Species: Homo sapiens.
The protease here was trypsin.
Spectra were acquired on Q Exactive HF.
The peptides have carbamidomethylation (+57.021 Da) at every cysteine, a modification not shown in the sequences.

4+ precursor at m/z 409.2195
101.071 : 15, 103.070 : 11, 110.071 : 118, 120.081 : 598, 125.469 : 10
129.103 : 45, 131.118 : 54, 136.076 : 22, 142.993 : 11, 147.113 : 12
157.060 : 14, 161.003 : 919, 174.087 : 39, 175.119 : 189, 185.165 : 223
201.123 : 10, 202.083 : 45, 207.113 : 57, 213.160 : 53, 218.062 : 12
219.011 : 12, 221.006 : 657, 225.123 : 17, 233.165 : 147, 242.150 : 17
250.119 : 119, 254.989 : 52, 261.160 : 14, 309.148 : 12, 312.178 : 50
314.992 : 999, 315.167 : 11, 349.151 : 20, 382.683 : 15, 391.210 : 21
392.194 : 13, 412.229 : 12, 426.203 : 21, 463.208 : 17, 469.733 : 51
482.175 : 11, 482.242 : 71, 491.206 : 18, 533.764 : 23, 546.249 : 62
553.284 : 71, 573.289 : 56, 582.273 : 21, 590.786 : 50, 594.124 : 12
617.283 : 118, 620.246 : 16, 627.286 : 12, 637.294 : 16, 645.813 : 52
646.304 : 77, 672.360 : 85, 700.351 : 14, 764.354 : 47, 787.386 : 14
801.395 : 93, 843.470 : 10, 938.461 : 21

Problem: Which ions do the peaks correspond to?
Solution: 101.071 immonium Q, 110.071 immonium H, 120.081 immonium F, 175.119 y1, 185.165 a2, 213.160 b2, 312.178 y2, 392.194 y6-H2O^2, 469.733 y7^2, 533.764 y9^2, 573.289 y4, 582.273 y10-NH3^2, 590.786 y10^2, 645.813 y11-H2O^2, 646.304 y11-NH3^2, 672.360 y5, 801.395 y6, 938.461 y7

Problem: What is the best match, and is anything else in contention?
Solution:
  IVLQNGAHEVFNHR (99%)

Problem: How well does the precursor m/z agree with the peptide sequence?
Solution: Error in ppm: +0.3 (calculated m/z 409.2194).

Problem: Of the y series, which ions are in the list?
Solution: y1, y2, y4, y5, y6, y7, y9 and y10.

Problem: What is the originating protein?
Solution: Quinone oxidoreductase (CRYZ, Q08257), residues 188 to 201.

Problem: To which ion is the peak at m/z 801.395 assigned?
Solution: The ion y6 accounts for m/z 801.395: the last 6 residues (EVFNHR), charge 1+.